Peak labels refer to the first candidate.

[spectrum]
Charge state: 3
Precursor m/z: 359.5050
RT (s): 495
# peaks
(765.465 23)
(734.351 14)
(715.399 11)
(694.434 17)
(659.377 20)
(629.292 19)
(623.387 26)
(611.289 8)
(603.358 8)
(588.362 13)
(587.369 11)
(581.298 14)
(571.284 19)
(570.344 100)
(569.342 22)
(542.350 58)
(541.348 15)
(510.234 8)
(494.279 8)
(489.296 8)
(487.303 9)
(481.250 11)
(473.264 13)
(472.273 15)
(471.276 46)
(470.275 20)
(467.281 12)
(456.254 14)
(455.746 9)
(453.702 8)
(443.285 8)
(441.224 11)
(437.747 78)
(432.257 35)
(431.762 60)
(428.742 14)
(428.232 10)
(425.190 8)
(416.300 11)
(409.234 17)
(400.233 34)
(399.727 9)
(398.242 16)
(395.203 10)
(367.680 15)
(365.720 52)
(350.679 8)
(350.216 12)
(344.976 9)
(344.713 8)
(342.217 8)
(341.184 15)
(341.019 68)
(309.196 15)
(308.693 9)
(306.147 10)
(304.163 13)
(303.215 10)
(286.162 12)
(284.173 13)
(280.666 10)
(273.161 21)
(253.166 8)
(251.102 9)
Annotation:
mz,ion
456.254,y4
571.284,y5
734.351,y6
367.680,y6 2+
425.190,y7 2+
453.702,y8 2+
Proposed peptide: AVGDYDTHAK (90%)
PTMs: none; Molecular formula: C46H69N13O17; Error: -0.2 ppm; Explained intensity: 6%; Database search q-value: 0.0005; Protein match: Dihydroorotase (pyrC, A0A7Y4IDD4); Protein positions: 271-280; Observed mass: 1075.493 Da; Residues whose order the peaks leave open: A1-V2, T7-K10

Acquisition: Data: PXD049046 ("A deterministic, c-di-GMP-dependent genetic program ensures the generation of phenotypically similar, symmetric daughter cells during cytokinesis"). Sampled organism(s): Myxococcus xanthus. The sample: material: cells; treatment: biotin 100 µM and cephalexin 35 µg/ml; time: 4 h; medium: 1% CTT liquid medium; extract: streptavidin enrichment of biotinylated proteins, on-bead tryptic digest. The peptides come from proteins digested with trypsin. Which instrument and fragmentation? Orbitrap Exploris 480 and HCD.